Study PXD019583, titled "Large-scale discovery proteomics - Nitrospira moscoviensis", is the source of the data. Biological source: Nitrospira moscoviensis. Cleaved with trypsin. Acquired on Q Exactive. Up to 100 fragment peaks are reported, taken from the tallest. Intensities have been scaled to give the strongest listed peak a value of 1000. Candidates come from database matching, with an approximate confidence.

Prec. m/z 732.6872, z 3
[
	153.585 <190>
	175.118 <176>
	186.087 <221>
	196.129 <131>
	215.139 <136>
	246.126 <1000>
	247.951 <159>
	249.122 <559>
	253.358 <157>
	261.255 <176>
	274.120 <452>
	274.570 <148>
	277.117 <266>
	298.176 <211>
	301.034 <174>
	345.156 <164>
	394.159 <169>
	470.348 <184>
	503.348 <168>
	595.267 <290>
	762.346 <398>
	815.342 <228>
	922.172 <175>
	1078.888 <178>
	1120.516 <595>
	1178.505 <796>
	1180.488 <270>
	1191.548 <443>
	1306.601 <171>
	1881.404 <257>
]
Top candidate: FEGQLTTIKPHEGYPC[+57.0215]YR (good, 90%)
Neutral mass: 2195.040 Da
Ions assigned: [(1178.51, "y9"), (249.12, "a2"), (595.27, "y4"), (277.12, "b2"), (815.34, "y6"), (175.12, "y1"), (1306.60, "y10")]